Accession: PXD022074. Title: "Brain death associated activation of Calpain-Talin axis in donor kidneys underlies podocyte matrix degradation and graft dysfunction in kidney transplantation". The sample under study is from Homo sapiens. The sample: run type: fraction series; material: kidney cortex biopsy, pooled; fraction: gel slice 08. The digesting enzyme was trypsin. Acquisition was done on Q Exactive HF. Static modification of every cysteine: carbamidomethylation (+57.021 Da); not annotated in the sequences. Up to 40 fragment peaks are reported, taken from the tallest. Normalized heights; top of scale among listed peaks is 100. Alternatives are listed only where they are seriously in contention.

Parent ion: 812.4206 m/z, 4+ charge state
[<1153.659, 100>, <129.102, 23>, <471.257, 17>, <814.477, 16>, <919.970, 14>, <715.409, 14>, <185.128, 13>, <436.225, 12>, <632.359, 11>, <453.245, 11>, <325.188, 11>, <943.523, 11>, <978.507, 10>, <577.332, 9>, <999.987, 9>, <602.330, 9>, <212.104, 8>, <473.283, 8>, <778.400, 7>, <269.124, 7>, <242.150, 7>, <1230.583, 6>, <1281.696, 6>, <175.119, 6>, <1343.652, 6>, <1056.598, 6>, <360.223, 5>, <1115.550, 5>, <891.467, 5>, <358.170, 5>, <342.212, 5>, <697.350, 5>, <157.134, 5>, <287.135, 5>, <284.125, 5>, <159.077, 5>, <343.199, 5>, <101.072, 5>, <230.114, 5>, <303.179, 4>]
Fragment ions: 471.257 is b5; 919.970 is y16++; 436.225 is y3; 453.245 is b5-H2O; 325.188 is int INP; 978.507 is y8; 999.987 is y17++; 1230.583 is y10; 175.119 is y1; 1343.652 is y11; 1115.550 is y9; 891.467 is y7; 697.350 is b7; 284.125 is int PAD; 101.072 is immonium Q
Call: KLGGDPEKINPVCPADLVIDHSIQVDFNR
Match probability: 0.90
Modified residues: only the fixed ones; Monoisotopic mass: 3245.6503 Da; Precursor mass error: +0.9 ppm; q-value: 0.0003; Organism: Homo sapiens; Residues whose order the peaks leave open: K1-D5, P6-E7, K8-V12, P14-V18, I23-D26, F27-N28